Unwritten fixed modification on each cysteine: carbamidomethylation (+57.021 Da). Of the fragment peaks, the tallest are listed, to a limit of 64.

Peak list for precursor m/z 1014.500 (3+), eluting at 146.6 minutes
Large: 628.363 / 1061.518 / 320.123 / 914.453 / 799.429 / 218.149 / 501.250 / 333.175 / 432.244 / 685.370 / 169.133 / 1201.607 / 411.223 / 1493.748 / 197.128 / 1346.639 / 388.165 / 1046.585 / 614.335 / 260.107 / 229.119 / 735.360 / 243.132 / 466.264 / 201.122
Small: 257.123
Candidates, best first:
  MQQILAYETDLLEFGDLFDGNPVVDAK - 99%
Modified residues: none
Calculated mass: 3040.4740 Da
Explained intensity: 90%
Precursor neutral mass: 3040.478 Da
Annotated peaks:
ion	m/z
y2	218.149
y3	333.175
y4	432.244
y6	628.363
y8	799.429
y9	914.453
y10	1061.518
y13	1346.639
y14	1493.748
b2	260.107
b3	388.165
b4	501.250
b5	614.335
b6	685.370
y2-NH3	201.122
internal PV-CO	169.133
internal PV	197.128
internal DL	229.119
internal LE	243.132
internal QQ	257.123
internal FGD	320.123
internal PVVD	411.223

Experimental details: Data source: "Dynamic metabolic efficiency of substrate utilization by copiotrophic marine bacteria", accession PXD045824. The study's record names Alteromonas macleodii and Ruegeria pomeroyi DSS-3. Enzyme: trypsin. Data acquired on Orbitrap Fusion.